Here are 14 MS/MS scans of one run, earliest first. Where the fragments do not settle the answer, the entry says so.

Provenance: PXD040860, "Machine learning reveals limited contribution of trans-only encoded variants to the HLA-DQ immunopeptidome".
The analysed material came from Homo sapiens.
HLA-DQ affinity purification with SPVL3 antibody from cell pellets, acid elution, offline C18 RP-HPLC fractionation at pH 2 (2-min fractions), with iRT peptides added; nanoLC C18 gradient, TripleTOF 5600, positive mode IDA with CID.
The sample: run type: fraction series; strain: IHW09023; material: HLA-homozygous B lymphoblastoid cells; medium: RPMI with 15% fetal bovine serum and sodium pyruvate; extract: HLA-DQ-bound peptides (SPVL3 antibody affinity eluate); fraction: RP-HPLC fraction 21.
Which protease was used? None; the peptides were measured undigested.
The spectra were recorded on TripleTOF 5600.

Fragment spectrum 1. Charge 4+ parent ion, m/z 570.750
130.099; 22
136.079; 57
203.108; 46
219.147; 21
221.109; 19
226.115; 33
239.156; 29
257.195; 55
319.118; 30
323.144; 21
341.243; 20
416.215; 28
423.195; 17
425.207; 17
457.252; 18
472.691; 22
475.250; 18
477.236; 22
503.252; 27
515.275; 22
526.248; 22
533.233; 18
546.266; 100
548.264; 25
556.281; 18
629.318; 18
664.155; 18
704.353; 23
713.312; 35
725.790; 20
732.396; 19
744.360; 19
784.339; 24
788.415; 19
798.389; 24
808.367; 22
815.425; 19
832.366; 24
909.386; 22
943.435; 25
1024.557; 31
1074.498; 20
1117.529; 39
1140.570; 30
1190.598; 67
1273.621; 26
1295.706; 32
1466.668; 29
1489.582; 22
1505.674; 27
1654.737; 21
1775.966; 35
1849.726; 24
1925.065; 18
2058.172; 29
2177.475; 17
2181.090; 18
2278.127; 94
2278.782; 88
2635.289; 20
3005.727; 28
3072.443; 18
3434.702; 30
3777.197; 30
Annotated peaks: 416.215 -> y6++, 546.266 -> y8++ +EM, 1190.598 -> y9 +V, 784.339 -> y12++ +DDM(ox), 713.312 -> b6, 1074.498 -> y8-NH3, 1273.621 -> y10-CH4SO
Sequence: DPKNEEDDM(ox)VEMEEERLR
Reliability: 60%
Alternative assignments: none in contention

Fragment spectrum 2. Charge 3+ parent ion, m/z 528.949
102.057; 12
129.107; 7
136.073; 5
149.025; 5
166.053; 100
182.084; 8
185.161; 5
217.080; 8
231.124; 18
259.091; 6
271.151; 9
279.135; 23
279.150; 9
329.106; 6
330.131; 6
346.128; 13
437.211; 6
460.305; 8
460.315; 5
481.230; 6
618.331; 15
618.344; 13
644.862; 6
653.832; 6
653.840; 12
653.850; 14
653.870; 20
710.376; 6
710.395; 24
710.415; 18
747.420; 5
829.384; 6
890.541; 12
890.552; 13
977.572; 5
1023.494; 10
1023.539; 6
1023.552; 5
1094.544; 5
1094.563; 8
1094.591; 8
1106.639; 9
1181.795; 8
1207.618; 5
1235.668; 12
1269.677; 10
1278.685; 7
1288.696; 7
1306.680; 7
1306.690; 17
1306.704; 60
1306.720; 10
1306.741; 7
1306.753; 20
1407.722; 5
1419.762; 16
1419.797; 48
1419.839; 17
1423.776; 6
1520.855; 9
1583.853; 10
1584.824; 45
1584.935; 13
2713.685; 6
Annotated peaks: 166.053 -> y1 +M(ox), 279.135 -> y2 +I, 890.541 -> b8, 977.572 -> b9 +S, 1106.639 -> b10 +E, 1235.668 -> b11 +E, 618.331 -> b11++, 1306.704 -> b12 +A, 653.850 -> b12++, 1419.797 -> b13 +I, 710.395 -> b13++, 460.305 -> b4-H2O, 1288.696 -> b12-H2O, 1584.824 -> p, 217.080 -> int SE, 259.091 -> int EE, 330.131 -> int EEA, 437.211 -> int HLEG
Sequence: IVKHLEGLSEEAIM(ox)
Reliability: 90%
Alternative assignments: none in contention
Theoretical neutral mass: 1583.8229 Da
Intensity explained: 49%
Bond coverage: 6 of 13
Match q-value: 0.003

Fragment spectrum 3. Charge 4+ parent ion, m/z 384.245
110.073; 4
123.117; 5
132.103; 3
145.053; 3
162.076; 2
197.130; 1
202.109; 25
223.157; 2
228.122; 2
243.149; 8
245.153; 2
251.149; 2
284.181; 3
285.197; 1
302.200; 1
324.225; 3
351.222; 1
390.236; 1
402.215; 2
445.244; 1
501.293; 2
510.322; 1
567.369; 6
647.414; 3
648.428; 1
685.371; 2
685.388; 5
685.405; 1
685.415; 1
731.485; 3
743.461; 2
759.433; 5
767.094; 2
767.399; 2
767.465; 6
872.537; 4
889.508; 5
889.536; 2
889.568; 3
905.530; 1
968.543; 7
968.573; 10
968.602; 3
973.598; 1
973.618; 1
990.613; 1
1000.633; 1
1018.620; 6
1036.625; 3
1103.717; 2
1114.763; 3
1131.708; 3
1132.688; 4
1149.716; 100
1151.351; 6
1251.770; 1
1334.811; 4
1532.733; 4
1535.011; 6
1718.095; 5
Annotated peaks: none made
Sequence: unidentified

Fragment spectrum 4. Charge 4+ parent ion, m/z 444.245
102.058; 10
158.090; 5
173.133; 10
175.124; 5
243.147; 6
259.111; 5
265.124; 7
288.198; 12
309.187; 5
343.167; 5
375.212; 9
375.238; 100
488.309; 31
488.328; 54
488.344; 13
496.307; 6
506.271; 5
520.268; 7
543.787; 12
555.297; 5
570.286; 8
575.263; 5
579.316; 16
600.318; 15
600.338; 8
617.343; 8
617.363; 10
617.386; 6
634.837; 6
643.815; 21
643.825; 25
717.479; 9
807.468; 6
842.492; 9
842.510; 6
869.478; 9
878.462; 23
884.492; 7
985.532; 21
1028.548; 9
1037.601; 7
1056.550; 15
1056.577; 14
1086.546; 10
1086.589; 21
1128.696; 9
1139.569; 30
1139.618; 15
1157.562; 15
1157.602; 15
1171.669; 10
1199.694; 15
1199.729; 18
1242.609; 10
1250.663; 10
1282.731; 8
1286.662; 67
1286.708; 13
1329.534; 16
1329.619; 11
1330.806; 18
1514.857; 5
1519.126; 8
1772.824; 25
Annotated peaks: 288.198 -> y2 +IR, 375.238 -> y3 +S, 488.328 -> y4 +L, 617.363 -> y5 +E, 309.187 -> y5++, 496.307 -> b4, 985.532 -> b8, 1056.550 -> b9 +A, 1157.602 -> b10 +T, 579.316 -> b10++, 1286.662 -> b11 +E, 643.825 -> b11++, 158.090 -> y1-NH3, 600.338 -> y5-NH3, 520.268 -> b9-NH3++, 1139.618 -> b10-H2O, 634.837 -> b11-H2O++, 343.167 -> int NLD
Sequence: NPRKFNLDATELSIR
Reliability: 99%
Alternative assignments: none in contention
Theoretical neutral mass: 1772.9533 Da
Intensity explained: 43%
Bond coverage: 7 of 14
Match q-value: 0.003

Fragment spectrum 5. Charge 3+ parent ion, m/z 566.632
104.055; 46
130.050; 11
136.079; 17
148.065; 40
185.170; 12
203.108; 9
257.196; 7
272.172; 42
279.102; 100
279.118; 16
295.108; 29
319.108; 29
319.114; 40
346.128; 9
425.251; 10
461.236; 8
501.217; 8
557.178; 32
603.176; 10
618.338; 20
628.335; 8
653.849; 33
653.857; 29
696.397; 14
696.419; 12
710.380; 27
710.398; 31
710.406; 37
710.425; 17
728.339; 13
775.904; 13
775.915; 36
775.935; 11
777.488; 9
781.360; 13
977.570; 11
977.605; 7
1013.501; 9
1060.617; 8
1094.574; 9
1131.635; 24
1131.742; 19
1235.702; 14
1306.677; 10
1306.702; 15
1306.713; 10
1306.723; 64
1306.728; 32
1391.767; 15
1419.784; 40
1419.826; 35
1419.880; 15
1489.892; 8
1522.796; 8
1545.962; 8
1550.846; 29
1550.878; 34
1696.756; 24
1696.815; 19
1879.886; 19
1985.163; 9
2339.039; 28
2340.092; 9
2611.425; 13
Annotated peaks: 279.102 -> y2 +ME, 977.570 -> b9, 618.338 -> b11++ +EE, 1306.702 -> b12 +A, 653.857 -> b12++, 1419.784 -> b13 +I, 710.398 -> b13++, 1550.846 -> b14 +M, 775.915 -> b14++, 130.050 -> y1-H2O, 346.128 -> int SEE, 104.055 -> M immonium
Sequence: IVKHLEGLSEEAIME
Reliability: 90%
Alternative assignments: none in contention
Theoretical neutral mass: 1696.8706 Da
Intensity explained: 28%
Bond coverage: 5 of 14
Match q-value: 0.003

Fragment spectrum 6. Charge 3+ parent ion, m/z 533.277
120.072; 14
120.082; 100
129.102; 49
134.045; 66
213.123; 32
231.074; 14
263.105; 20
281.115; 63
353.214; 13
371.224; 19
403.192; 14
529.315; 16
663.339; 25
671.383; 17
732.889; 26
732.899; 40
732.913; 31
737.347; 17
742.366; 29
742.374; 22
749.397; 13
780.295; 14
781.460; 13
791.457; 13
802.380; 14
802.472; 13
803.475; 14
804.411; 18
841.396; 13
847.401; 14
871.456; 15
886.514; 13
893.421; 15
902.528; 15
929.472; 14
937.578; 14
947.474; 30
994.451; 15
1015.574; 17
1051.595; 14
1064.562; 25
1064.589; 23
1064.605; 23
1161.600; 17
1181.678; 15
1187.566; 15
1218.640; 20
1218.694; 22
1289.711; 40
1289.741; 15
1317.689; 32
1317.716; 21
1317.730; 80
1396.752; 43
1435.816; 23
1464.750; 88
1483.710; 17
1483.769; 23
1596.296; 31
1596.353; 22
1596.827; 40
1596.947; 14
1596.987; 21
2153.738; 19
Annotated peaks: 134.045 -> y1 +D, 281.115 -> y2 +F, 371.224 -> b3 +KEI, 663.339 -> b5 +YE, 1161.600 -> b9, 1218.640 -> b10 +G, 1317.716 -> b11 +V, 1464.750 -> b12 +F, 732.889 -> b12++, 263.105 -> y2-H2O, 353.214 -> b3-H2O, 886.514 -> b7-H2O, 1289.711 -> a11, 120.082 -> F immonium
Sequence: KEIYEKIQEGVFD
Reliability: 99%
Alternative assignments: none in contention
Theoretical neutral mass: 1596.8035 Da
Intensity explained: 33%
Bond coverage: 6 of 12
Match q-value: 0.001

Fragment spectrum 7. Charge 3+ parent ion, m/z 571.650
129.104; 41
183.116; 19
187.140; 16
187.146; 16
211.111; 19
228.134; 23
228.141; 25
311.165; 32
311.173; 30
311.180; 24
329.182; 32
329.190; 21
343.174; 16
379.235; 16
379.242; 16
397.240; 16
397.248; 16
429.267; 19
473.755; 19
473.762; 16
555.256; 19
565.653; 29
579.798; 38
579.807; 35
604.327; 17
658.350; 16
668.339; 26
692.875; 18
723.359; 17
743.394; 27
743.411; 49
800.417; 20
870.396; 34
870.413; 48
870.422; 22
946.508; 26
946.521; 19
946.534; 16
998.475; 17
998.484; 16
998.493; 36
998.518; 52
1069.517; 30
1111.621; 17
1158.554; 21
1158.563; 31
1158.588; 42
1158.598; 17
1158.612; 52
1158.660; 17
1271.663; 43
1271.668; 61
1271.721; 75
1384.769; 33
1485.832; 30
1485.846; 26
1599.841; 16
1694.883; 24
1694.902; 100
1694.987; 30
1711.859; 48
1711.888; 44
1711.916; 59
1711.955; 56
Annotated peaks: 946.508 -> y9, 473.762 -> y9++, 1158.588 -> y11 +PD, 579.798 -> y11++, 1271.668 -> y12 +L, 1384.769 -> y13 +I, 692.875 -> y13++, 1485.832 -> y14 +T, 743.411 -> y14++, 1599.841 -> y15 +N, 800.417 -> y15++, 228.134 -> b2 +LN, 329.182 -> b3 +T, 211.111 -> b2-NH3, 311.173 -> b3-H2O, 565.653 -> p-H2O+++, 343.174 -> int DAR
Sequence: LNTILPDARDPAFKAA
Reliability: 90%
Alternative assignments: none in contention
Theoretical neutral mass: 1711.9257 Da
Intensity explained: 26%
Bond coverage: 6 of 15
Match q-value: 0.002

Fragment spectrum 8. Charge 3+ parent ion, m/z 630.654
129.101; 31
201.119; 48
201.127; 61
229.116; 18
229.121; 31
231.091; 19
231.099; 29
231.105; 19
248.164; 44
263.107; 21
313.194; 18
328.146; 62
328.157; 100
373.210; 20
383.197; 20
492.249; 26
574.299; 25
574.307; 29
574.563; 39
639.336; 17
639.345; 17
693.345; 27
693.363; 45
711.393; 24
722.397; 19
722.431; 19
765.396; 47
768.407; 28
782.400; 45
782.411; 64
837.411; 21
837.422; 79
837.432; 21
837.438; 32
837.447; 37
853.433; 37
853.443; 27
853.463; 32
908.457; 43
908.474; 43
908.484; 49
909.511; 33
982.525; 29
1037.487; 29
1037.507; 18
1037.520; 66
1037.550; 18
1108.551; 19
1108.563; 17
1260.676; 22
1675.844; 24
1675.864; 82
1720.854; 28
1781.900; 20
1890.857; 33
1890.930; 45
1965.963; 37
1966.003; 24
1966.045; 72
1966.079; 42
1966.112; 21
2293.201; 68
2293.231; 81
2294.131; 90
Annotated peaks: 248.164 -> y2 +TK, 722.397 -> y6, 837.438 -> y7 +D, 908.474 -> y8 +A, 1037.520 -> y9 +E, 1108.551 -> y10 +A, 1675.844 -> y16, 782.400 -> b8, 853.443 -> b9 +A, 129.101 -> y1-H2O, 693.363 -> b7-H2O, 383.197 -> b8-NH3++
Sequence: DVKPSPSAAEADFDIVTK
Reliability: 90%
Alternative assignments: none in contention
Theoretical neutral mass: 1888.9418 Da
Intensity explained: 18%
Bond coverage: 7 of 17
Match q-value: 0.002

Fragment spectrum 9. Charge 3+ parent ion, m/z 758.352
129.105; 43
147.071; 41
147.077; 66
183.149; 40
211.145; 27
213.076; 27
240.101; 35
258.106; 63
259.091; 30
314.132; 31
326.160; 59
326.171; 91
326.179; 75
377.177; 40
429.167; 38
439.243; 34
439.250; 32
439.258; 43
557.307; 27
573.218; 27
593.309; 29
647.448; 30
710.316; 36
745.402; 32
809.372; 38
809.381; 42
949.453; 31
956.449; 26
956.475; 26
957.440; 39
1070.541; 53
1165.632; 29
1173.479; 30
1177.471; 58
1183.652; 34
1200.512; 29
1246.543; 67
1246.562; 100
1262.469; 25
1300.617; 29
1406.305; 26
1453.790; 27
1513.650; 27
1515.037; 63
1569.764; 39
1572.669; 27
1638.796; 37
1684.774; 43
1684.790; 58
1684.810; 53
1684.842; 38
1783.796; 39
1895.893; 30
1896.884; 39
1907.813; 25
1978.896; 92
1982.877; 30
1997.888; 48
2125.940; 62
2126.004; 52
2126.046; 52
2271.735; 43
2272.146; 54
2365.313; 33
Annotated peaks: 147.077 -> y1 +Q, 211.145 -> b2 +IP, 439.258 -> b4 +LD, 1183.652 -> b11, 1569.764 -> b15, 1684.790 -> b16 +D, 1896.884 -> b18 +PD, 1997.888 -> b19 +T, 258.106 -> y2-H2O, 259.091 -> y2-NH3, 1165.632 -> b11-H2O, 183.149 -> a2
Sequence: IPLDPVAGYKEPACDDPDTEQ
Reliability: 90%
Alternative assignments: none in contention
Theoretical neutral mass: 2272.0205 Da
Intensity explained: 19%
Bond coverage: 8 of 20
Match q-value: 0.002

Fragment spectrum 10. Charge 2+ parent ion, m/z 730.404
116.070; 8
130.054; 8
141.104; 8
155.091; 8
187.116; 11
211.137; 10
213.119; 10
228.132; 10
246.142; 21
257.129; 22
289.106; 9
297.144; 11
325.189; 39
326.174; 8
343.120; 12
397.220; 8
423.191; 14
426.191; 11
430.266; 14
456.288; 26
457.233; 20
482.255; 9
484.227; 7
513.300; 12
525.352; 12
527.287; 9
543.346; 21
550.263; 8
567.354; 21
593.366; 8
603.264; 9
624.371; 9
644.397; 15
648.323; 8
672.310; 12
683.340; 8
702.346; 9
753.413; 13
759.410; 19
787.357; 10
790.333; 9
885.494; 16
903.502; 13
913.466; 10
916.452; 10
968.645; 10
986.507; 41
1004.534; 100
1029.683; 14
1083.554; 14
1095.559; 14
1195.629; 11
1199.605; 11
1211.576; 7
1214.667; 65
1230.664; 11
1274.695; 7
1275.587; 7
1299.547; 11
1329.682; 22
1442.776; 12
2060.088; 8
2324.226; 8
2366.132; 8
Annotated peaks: 246.142 -> y2 +NL, 456.288 -> y4 +PI, 430.266 -> b4, 543.346 -> b5 +I, 644.397 -> b6 +T, 759.410 -> b7 +D, 1004.534 -> b10 +GST, 1214.667 -> b12 +PI, 228.132 -> y2-H2O, 986.507 -> b10-H2O, 1083.554 -> b11-H2O, 325.189 -> int PIN
Sequence: KSTLITDGSTPINL
Reliability: 90%
Alternative assignments: none in contention
Theoretical neutral mass: 1458.7930 Da
Intensity explained: 41%
Bond coverage: 6 of 13
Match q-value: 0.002

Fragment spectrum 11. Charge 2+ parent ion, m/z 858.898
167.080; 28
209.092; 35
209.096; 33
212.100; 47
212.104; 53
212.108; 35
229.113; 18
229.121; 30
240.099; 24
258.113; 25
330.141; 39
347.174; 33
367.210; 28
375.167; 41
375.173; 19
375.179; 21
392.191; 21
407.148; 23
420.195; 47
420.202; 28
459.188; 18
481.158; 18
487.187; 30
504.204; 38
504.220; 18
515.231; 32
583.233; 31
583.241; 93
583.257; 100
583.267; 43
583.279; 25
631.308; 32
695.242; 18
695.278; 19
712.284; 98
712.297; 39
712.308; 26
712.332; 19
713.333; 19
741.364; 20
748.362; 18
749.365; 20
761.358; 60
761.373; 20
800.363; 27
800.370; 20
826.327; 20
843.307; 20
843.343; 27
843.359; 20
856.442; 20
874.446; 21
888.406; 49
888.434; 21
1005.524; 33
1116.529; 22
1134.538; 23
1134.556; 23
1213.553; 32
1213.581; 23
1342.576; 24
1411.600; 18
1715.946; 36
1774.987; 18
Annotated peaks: 504.220 -> y4, 761.373 -> y6 +KE, 874.446 -> y7 +L, 1134.538 -> y9 +EM, 209.092 -> b2 +(pyro)-QP, 420.195 -> b4 +PN, 583.257 -> b5 +Y, 712.297 -> b6 +E, 843.343 -> b7 +M, 1213.553 -> b10 +LKE, 1342.576 -> b11 +E, 800.363 -> b13++ +QE, 229.121 -> y2-H2O, 856.442 -> y7-H2O, 1116.529 -> y9-H2O, 695.278 -> b6-NH3, 392.191 -> a4, 375.167 -> int PNY
Sequence: (pyro)-QPPNYEMLKEEQEV
Reliability: 99%
Alternative assignments: none in contention
Theoretical neutral mass: 1715.7713 Da
Intensity explained: 29%
Bond coverage: 9 of 13
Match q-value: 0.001

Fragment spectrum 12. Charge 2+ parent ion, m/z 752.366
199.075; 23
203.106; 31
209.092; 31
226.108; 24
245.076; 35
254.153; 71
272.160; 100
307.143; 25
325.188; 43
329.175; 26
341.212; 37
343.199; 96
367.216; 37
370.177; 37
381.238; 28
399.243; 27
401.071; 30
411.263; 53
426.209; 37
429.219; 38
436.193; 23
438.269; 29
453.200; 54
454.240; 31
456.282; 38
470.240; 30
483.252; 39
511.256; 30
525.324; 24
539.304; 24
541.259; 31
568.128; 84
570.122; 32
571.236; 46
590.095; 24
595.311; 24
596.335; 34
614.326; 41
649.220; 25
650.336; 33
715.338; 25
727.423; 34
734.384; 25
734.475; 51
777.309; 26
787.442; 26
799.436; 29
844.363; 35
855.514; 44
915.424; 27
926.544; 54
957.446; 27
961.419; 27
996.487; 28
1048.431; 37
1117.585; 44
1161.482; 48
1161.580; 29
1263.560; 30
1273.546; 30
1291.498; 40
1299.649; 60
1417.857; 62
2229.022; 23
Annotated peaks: 649.220 -> y6, 1048.431 -> y10, 272.160 -> b3 +ASL, 343.199 -> b4 +A, 456.282 -> b5 +I, 727.423 -> b8 +TGL, 926.544 -> b10 +QA, 1299.649 -> b13 +EDE, 254.153 -> b3-H2O, 325.188 -> b4-H2O, 438.269 -> b5-H2O, 596.335 -> b7-H2O
Sequence: ASLAITGLQAEDEAD
Reliability: 99%
Alternative assignments: none in contention
Theoretical neutral mass: 1502.7100 Da
Intensity explained: 26%
Bond coverage: 7 of 14
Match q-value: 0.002

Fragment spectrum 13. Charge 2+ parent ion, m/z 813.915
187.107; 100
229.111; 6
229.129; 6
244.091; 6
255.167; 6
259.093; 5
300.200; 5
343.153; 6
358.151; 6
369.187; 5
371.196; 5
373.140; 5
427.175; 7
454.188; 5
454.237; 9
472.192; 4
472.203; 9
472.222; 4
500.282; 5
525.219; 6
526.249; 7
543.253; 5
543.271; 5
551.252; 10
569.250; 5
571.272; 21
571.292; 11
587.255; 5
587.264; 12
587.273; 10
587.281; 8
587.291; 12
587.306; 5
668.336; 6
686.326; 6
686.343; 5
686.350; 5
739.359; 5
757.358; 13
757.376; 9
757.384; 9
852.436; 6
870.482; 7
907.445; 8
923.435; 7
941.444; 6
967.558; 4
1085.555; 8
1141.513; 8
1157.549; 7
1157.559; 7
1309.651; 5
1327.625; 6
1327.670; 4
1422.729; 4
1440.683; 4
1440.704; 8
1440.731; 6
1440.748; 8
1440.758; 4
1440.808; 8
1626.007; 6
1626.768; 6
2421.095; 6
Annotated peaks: 187.107 -> y2 +PA, 472.203 -> b4, 571.272 -> b5 +V, 668.336 -> b6 +P, 941.444 -> b9 +SSV, 1157.549 -> b11 +TD, 1327.625 -> b13 +VA, 1440.731 -> b14 +L, 454.188 -> b4-H2O, 923.435 -> b9-H2O, 1309.651 -> b13-H2O, 1422.729 -> b14-H2O, 587.264 -> int PSSVTD
Sequence: VEENVPSSVTDVALPA
Reliability: 90%
Alternative assignments: none in contention
Theoretical neutral mass: 1625.8148 Da
Intensity explained: 37%
Bond coverage: 7 of 15
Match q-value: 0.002

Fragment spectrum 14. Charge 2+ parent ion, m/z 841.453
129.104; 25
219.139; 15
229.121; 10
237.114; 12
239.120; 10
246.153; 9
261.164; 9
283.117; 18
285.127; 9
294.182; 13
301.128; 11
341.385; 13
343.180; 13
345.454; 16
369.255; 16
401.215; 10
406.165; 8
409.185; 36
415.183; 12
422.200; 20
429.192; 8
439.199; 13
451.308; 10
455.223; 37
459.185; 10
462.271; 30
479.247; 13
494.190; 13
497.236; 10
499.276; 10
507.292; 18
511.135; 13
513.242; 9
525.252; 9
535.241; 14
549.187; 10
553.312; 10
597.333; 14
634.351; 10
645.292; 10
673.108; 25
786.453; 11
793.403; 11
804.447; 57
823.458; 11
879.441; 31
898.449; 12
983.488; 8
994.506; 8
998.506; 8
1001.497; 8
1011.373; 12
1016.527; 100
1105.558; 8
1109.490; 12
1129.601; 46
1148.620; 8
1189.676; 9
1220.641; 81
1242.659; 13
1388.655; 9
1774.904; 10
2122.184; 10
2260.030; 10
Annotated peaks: 294.182 -> y2 +FK, 462.271 -> y4 +PA, 804.447 -> y7 +ARD, 1016.527 -> y9 +PD, 1129.601 -> y10 +L, 553.312 -> b10++, 1220.641 -> b11 +D, 129.104 -> y1-H2O, 998.506 -> y9-H2O, 422.200 -> b4-H2O
Sequence: (pyro)-QLNTILPDARDPAFK
Reliability: 90%
Alternative assignments: none in contention
Theoretical neutral mass: 1680.8835 Da
Intensity explained: 36%
Bond coverage: 6 of 14
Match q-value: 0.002